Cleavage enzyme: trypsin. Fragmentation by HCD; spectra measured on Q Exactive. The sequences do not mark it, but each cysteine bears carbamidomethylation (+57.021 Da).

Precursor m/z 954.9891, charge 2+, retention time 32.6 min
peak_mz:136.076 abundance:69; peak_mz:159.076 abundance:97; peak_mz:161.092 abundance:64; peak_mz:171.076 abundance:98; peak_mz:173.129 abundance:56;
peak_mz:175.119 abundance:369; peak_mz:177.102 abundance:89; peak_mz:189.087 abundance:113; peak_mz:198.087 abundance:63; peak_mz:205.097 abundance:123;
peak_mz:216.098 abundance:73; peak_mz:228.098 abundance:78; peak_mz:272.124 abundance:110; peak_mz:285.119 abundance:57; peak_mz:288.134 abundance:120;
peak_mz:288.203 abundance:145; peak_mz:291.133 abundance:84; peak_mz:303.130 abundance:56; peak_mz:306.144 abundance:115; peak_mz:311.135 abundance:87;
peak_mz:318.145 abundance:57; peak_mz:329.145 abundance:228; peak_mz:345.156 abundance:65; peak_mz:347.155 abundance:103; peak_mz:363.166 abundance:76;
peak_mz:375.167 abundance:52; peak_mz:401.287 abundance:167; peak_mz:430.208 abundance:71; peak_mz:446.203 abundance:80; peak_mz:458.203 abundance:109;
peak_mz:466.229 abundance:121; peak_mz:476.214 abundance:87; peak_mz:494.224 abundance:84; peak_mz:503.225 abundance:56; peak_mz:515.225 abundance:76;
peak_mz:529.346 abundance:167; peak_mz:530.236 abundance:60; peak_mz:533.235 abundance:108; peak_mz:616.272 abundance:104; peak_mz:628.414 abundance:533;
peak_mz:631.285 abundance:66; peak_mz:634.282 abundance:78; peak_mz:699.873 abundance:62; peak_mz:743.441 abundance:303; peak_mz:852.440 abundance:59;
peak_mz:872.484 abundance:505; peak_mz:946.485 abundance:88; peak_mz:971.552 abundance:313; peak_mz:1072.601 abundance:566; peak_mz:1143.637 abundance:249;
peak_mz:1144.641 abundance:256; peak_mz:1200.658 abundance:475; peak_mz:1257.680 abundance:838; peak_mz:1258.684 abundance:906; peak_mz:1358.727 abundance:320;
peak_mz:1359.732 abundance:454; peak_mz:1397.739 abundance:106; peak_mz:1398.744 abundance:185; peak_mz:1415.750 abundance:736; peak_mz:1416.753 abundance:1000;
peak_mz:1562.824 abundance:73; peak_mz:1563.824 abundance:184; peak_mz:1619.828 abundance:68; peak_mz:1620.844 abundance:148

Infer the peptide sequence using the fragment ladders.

The precursor's neutral mass is 1907.964 Da, given m/z 954.9891 and charge 2+.

Starting from water plus a proton (19.018), the y series reads from the C-terminus:
y1 175.119: +156.101 = R
y2 288.203: +113.084 = L/I
y3 401.287: +113.084 = L/I
y4 529.346: +128.059 = Q
y5 628.414: +99.068 = V
y6 743.441: +115.027 = D
y7 872.484: +129.043 = E
y8 971.552: +99.068 = V
y9 1072.601: +101.049 = T
y10 1143.637: +71.036 = A
y11 1200.658: +57.021 = G
y12 1257.680: +57.022 = G
y13 1358.727: +101.047 = T
y14 1415.750: +57.023 = G
y15 1562.824: +147.074 = F
y16 1619.828: +57.004 = G
From the final y ion to the whole peptide (MH+): 289.14 = a gap of unknown composition

We read the b series from the N-terminus, starting from a proton (1.007):
b2 189.087: +188.080 = a gap consistent with G + M, or S + T
b4 347.155: +158.068 = a gap consistent with A + S, or G + T
b5 494.224: +147.069 = F

b 189.087 plus y 1619.828 differs from the neutral mass plus two protons by 101.06 = T

That gives <gap 188.080>TGFGTGGATVEDVQLLR; these steps do not settle the rest. L = Leu or Ile.

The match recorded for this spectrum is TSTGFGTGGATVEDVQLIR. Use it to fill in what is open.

TS weighs 188.080, for the gap of 188.080.
Its calculated mass is 1907.959 Da, and the precursor gives 1907.964.

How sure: 99%
Interpreted peaks: int. TG (159.08) | a2 (161.09) | b2-18 (171.08) | y1 (175.12) | int. GF-28 (177.10) | b2 (189.09) | int. GTG-18 (198.09) | int. GF (205.10) | int. GTG (216.10) | b3-18 (272.12) | int. TGF-18 (288.13) | y2 (288.20) | int. TGF (306.14) | b4-18 (329.15) | b4 (347.16) | int. TGFG (363.17) | y3 (401.29) | a5 (466.23) | b5-18 (476.21) | b5 (494.22) | y4 (529.35) | b6-18 (533.24) | y5 (628.41) | b7-18 (634.28) | y6 (743.44) | y17-17^2+ (852.44) | y7 (872.48) | y8 (971.55) | y9 (1072.60) | y10 (1143.64) | y10 isotope (1144.64) | y11 (1200.66) | y12 (1257.68) | y12 isotope (1258.68) | y13 (1358.73) | y13 isotope (1359.73) | y14-18 (1397.74) | y14 (1415.75) | y14 isotope (1416.75) | y15 (1562.82) | y16 (1619.83)